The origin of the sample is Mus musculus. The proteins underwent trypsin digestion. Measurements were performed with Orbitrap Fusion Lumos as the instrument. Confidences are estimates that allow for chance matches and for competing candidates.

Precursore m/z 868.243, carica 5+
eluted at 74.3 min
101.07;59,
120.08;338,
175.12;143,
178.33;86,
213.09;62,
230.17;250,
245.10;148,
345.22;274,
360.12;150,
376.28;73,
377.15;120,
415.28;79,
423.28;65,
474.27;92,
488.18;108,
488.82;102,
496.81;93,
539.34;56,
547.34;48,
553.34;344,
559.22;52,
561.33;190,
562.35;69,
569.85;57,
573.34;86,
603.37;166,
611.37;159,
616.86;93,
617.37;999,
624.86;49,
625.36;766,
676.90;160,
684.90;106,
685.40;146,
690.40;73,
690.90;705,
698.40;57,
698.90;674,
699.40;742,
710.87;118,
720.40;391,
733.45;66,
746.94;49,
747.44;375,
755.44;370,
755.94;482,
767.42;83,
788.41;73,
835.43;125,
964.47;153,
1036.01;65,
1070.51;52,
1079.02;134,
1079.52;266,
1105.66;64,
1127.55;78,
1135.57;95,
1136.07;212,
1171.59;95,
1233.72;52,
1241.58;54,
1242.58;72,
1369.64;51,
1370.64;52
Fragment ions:
ion	m/z
y1 +R	175.12
y3 +GL	345.22
y4 +E	474.27
y5 +V	573.34
y6 +F	720.40
y7 +D	835.43
y8 +E	964.47
y11 +GGY	1241.58
y12 +Q	1369.64
y17(2+)	1079.02
y18(2+) +I	1135.57
b3(2+) +[TMT6plex]-K[TMT6plex]IE	415.28
b4(2+) +F	488.82
b5 +E	1105.66
b5(2+)	553.34
b6 +Q	1233.72
b6(2+)	617.37
b7(2+) +F	690.90
b8(2+) +L	747.44
y17-NH3(2+)	1070.51
internal-PM[Oxidation]	245.10
imm. Q	101.07
imm. F	120.08
whole tag	230.17
y17(2+) 13C	1079.52
y18(2+) 13C	1136.07
y11 13C	1242.58
y12 13C	1370.64
Hits:
* [TMT6plex]-K[TMT6plex]IEFEQFLPM[Oxidation]MQAISNNK[TMT6plex]DQGGYEDFVEGLR	possible, 50%
* [TMT6plex]-K[TMT6plex]IEFEQFLPMM[Oxidation]QAISNNK[TMT6plex]DQGGYEDFVEGLR	possible, 40%
Localization is not certain.
Protein match: Myosin light chain 1/3, skeletal muscle isoform (Myl1, P05977); Neutral mass: 4336.179 Da